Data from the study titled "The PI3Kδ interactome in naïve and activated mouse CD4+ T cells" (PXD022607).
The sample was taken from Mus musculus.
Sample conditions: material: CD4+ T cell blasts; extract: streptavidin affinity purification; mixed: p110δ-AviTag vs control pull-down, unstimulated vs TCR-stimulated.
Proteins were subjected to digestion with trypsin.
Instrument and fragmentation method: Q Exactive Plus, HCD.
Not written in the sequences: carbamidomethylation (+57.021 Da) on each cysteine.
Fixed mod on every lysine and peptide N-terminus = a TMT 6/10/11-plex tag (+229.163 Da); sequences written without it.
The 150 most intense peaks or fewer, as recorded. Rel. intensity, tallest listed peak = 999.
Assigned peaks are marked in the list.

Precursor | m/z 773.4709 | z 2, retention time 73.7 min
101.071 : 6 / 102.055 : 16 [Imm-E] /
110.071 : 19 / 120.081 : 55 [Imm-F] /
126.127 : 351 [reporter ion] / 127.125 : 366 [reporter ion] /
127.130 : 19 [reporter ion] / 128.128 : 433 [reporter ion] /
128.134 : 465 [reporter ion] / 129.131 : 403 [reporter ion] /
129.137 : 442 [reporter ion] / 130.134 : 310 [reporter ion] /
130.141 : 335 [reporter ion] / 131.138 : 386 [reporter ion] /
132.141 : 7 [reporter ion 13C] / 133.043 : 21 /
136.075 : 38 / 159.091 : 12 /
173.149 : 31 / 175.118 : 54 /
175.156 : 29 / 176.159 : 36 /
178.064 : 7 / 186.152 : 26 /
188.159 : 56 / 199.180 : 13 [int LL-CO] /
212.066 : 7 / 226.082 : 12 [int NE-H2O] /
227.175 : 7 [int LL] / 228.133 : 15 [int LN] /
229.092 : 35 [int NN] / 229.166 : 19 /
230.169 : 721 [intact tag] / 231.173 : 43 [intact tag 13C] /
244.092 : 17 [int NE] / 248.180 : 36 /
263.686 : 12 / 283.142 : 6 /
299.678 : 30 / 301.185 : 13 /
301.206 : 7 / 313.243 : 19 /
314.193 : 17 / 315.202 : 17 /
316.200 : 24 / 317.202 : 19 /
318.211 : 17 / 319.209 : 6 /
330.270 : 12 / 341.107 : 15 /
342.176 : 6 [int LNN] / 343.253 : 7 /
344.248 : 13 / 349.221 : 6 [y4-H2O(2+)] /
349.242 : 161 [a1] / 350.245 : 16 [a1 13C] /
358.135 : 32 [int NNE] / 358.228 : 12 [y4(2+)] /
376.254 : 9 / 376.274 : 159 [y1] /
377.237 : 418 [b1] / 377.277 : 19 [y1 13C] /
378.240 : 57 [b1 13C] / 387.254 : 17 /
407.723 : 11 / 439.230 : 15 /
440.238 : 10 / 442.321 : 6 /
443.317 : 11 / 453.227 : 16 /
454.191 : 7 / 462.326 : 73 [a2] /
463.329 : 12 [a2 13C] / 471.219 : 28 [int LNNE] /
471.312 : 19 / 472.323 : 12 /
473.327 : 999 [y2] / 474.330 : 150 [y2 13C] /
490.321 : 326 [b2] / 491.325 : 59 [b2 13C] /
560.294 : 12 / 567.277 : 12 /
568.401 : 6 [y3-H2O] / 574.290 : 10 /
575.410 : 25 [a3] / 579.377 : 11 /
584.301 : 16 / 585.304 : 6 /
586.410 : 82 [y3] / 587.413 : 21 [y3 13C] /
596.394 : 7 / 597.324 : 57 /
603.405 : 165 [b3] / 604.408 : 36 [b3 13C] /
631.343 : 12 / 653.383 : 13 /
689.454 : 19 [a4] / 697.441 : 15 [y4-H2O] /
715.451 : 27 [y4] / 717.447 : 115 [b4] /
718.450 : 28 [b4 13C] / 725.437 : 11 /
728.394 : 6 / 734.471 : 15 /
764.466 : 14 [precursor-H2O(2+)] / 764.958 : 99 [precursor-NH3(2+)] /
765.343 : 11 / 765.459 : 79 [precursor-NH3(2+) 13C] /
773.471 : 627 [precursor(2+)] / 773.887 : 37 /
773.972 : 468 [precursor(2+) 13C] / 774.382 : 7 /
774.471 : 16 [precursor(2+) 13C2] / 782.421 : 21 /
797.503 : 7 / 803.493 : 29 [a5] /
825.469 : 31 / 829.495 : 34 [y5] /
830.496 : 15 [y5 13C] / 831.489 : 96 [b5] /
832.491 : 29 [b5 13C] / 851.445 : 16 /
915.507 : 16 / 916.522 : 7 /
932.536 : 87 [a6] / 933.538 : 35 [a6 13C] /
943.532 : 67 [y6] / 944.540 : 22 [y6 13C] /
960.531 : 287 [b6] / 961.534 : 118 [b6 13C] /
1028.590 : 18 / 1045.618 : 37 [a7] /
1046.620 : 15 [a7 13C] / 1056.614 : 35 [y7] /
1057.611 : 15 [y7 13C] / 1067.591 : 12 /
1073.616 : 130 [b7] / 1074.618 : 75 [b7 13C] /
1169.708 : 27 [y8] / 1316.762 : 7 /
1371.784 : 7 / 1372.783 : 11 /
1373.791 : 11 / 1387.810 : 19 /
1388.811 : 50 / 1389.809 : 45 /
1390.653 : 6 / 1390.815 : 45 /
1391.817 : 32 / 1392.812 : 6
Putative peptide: FLLNNEIPK
Match confidence: very high
Elemental formula: C67[13C]8H122N14[15N]2O18 | Theoretical neutral mass: 1544.9332 Da | Error: -3.9 ppm | Matched intensity: 88% | Organism: Mus musculus | Neutral mass: 1544.927 Da